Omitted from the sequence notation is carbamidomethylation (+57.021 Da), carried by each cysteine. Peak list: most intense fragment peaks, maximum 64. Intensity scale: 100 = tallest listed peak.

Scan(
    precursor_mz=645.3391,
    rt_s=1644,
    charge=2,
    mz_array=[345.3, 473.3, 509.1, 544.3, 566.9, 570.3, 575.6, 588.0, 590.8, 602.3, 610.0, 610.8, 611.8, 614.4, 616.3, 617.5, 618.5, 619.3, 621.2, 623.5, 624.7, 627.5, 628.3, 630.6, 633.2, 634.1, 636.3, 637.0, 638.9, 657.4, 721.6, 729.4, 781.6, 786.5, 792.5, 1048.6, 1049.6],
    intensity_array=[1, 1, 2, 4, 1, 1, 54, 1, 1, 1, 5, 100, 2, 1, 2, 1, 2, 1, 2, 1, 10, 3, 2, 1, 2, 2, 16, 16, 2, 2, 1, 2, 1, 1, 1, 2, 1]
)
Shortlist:
1) QIDFEIAQTPK [confident]
Modifications: none
Formula: C58H92N14O19
Share of listed intensity explained: 10%
Bond coverage: 1 of 10
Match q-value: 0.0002
Protein match: Ribonuclease R (rnr, A0AAC9W415)
Position in protein: 703-713
Neutral mass: 1288.664 Da
Peak assignments:
544.3 y5
616.3 b5-NH3
636.3 parent-H2O 2+
617.5 b5-NH3 iso1

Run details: Source organism: Eubacterium limosum. Sample details: strain: ATCC 8486; material: cells; medium: defined medium with 50 mM proline betaine; treatment: growth substrate proline betaine. Proteolytic enzyme: trypsin. Instrument | Orbitrap Fusion. Fragments were measured at unit resolution, so match them within 0.5 m/z.